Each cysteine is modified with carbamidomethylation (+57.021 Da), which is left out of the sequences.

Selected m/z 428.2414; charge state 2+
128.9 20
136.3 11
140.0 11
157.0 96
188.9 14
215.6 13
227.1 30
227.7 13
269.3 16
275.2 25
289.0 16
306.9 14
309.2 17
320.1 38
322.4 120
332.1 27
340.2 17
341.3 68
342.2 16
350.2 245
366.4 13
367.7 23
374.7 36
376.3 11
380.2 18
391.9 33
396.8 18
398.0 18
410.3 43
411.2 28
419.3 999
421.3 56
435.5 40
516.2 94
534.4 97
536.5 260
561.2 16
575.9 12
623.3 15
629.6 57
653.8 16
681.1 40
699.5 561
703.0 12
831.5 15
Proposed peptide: GVYTIFR
Chance of being right: 0.98
Modifications: none
Intensity explained: 78%
Bond coverage: 4 of 6
From protein: Peptidase A1 domain-containing protein (M408DRAFT_73127, A0A0C2XAH9)
Location: 358-364
Species: Serendipita vermifera
Precursor neutral mass: 854.468 Da
Order not shown by the fragments: G1-V2, F6-R7
Assignments: y2 322.4; y3 435.5; y4 536.5; y5 699.5; y5^2 350.2; b2 157.0; b3 320.1; b4 421.3; b5 534.4; b5-H2O 516.2; parent-H2O^2 419.3

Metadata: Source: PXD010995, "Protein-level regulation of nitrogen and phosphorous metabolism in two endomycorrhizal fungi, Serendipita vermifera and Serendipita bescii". The sample was sourced from Serendipita vermifera MAFF 305830. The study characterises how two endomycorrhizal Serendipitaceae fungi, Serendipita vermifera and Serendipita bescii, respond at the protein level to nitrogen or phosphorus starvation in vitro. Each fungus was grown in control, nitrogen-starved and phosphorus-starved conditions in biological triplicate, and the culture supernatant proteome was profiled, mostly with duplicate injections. Sample conditions: method: 2D LC-MS/MS, LTQ Orbitrap. Protease used: trypsin. Fragment tolerance: 0.5 m/z.